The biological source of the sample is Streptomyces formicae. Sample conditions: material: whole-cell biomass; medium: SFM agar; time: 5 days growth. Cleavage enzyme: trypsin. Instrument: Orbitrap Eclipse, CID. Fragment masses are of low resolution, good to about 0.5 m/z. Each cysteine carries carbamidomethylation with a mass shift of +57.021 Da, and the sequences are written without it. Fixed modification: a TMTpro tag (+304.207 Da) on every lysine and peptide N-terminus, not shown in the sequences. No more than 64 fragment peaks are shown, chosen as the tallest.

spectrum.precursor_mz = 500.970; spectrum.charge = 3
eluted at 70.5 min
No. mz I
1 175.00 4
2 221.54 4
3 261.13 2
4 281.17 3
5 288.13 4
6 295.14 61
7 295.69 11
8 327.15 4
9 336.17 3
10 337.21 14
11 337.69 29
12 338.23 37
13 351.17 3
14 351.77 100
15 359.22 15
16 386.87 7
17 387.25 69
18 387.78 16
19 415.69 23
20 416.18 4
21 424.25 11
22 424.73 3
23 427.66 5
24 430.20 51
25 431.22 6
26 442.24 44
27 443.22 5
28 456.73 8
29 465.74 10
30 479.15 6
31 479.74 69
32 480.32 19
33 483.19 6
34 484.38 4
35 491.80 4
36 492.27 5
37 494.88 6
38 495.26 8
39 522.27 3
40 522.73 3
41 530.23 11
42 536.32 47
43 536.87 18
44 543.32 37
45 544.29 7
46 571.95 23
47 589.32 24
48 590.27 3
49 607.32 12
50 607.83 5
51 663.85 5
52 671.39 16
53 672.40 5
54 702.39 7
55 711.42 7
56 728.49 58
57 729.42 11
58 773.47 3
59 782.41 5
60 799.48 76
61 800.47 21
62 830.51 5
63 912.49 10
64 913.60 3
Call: HFLAGQLAALR
Confidence: 99%
Monoisotopic mass: 1499.8897 Da | Bond coverage: 10 of 10 | Precursor neutral mass: 1499.888 Da
Peaks accounted for:
175.00  y1
288.13  y2
295.14  b2²⁺
336.17  y6²⁺
351.77  b3²⁺
359.22  y3
387.25  b4²⁺
415.69  b5²⁺
430.20  y4
431.22  y4+i
442.24  b1
443.22  b1+i
456.73  y9²⁺
479.74  b6²⁺
495.26  p-H2O³⁺
530.23  y10²⁺
536.32  b7²⁺
543.32  y5
544.29  y5+i
571.95  b8²⁺
589.32  b2
590.27  b2+i
607.32  b9²⁺
663.85  b10²⁺
671.39  y6
672.40  y6+i
702.39  b3
711.42  y7-NH3
728.49  y7
729.42  y7+i
773.47  b4
782.41  y8-NH3
799.48  y8
800.47  y8+i
830.51  b5
912.49  y9
913.60  y9+i